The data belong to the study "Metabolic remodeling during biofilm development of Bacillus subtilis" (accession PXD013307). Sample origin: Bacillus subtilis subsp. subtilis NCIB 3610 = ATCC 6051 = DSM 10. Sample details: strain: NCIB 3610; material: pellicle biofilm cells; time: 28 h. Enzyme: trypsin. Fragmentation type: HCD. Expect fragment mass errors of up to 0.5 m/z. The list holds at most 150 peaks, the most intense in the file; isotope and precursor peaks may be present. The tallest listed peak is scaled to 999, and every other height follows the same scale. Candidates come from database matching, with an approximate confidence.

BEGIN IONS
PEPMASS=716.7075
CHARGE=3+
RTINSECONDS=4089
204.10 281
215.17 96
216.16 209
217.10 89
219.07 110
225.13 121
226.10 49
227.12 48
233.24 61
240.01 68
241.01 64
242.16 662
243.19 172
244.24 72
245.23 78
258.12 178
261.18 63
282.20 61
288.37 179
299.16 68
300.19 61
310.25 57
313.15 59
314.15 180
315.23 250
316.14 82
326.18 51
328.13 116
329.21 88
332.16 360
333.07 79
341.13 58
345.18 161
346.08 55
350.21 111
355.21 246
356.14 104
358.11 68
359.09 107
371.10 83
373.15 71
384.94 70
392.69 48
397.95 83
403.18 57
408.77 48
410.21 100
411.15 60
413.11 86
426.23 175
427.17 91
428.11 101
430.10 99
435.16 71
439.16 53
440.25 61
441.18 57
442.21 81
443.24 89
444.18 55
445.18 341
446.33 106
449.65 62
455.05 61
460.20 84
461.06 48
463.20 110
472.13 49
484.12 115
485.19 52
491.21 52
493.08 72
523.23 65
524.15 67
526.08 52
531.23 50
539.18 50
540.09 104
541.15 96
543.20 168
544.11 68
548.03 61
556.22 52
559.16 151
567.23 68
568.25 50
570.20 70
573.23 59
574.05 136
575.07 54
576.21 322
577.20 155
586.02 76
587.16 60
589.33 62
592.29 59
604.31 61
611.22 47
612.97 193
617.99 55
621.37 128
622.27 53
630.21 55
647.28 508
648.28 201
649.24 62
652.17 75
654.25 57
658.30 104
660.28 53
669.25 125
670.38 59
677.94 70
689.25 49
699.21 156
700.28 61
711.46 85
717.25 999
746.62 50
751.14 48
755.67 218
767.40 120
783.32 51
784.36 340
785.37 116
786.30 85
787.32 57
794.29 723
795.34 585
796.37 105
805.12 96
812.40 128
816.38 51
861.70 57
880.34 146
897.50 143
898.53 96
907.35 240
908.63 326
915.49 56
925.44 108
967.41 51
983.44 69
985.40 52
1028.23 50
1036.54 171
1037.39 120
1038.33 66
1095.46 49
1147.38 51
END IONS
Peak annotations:
204.10 y2
332.16 y3
445.18 y4
576.21 y5
647.28 y6
794.29 y7
907.35 y8
1036.54 y9
805.12 y14^2+
242.16 b2
355.21 b3
426.23 b4
669.25 b6
784.36 b7
621.37 b11^2+
677.94 b12^2+
908.63 b16^2+
314.15 y3-H2O
225.13 b2-NH3
523.23 b5-NH3
967.41 b9-NH3
1095.46 b10-NH3
897.50 b8 or y16^2+
446.33 y4 13C
577.20 y5 13C
648.28 y6 13C
670.38 b6 13C
785.37 b7 13C
1037.39 y9 13C
Suggested sequence: LQIANEDISQEIFAMLQGK
Estimated confidence: 99%
Calculated mass: 2147.0933 Da; Error: +3.4 ppm; Backbone bonds with an ion: 14 of 18; Species: Bacillus subtilis; Measured neutral mass: 2147.101 Da; Residues whose order the peaks leave open: L1-Q2, I8-Q10, G18-K19